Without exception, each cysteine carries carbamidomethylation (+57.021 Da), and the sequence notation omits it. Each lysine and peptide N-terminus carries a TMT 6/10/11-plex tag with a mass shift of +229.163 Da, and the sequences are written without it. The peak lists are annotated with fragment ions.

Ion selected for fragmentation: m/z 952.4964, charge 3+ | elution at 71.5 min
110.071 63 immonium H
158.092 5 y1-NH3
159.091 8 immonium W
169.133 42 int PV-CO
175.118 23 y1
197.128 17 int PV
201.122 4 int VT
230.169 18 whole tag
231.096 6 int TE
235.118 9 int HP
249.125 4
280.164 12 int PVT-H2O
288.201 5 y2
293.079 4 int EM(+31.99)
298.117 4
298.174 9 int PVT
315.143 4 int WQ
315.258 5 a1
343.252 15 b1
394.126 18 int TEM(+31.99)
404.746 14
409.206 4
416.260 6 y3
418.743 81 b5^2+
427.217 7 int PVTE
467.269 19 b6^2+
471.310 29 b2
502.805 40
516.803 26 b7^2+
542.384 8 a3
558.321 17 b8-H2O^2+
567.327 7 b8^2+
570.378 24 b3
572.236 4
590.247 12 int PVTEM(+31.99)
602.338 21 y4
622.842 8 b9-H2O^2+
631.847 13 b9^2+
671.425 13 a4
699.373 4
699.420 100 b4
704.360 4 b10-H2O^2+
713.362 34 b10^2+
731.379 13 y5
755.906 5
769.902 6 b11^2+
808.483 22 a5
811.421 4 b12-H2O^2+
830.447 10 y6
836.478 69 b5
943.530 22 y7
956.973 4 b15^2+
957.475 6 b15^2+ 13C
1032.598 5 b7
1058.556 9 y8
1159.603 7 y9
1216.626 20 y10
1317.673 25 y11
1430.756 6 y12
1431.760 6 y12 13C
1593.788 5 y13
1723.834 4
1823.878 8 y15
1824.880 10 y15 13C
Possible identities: {"LQVEHPVTEM(+31.99)ITGTDLVEWQLR": "90%"}
Modifications: dioxidation on M10 | Chemical formula: C123[13C]4H204N31[15N]O40S | Calculated mass: 2854.4738 Da | Bonds covered: 21 of 21 | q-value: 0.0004 | Protein match: Methylcrotonoyl-CoA carboxylase subunit alpha, mitochondrial (Mccc1, Q99MR8) | Protein's organism: Mus musculus

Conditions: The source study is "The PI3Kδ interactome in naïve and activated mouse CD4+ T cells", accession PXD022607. Species: Mus musculus. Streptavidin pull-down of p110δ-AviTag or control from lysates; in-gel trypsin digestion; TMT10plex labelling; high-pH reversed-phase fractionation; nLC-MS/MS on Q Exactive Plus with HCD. Conditions of this sample: material: CD4+ T cell blasts; extract: streptavidin affinity purification; mixed: p110δ-AviTag vs control pull-down, unstimulated vs TCR-stimulated. Protease used: trypsin. Mass spectrometer Q Exactive Plus, fragmentation HCD.